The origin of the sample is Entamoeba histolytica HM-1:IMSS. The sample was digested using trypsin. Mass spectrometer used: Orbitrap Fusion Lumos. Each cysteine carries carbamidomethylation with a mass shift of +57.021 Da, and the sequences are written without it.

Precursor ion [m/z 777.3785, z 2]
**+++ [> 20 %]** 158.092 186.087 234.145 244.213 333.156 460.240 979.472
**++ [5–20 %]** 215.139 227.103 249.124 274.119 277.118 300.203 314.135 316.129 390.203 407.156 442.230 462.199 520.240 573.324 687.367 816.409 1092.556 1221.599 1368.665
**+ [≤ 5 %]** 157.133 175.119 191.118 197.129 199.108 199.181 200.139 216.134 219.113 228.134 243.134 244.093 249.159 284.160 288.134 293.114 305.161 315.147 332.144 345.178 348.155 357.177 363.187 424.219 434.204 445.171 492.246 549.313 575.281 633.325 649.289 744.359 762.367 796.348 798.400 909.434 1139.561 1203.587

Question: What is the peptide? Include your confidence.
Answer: NAFELYENIPESK
Assignment confidence: near certain, 99%

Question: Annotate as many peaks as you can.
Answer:
ion	m/z
y4	460.24
a2	158.09
b3	333.16
b2	186.09
y8	979.47
y2	234.15
FE internal	277.12
y9	1092.56
y7	816.41
y10	1221.60
b4	462.20
y6	687.37
YEN internal	407.16
FE-CO internal	249.12
y4-H2O	442.23
y11	1368.67
LYEN internal	520.24
b3-NH3	316.13
PES internal	314.14
y5	573.32
FEL internal	390.20
PE internal	227.10
EL-CO internal	215.14
AF internal	219.11
AF-CO internal	191.12
AFE internal	348.16
YE internal	293.11
EN internal	244.09
b3-H2O	315.15
y3-H2O	345.18
b5	575.28
y10-H2O	1203.59
b4-NH3	445.17
NI internal	228.13
y2-H2O	216.13
EL internal	243.13
y3	363.19
PE-CO internal	199.11
y7-H2O	798.40
ENI internal	357.18
a4	434.20
NI-CO internal	200.14
a3	305.16

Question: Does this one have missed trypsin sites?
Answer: Zero.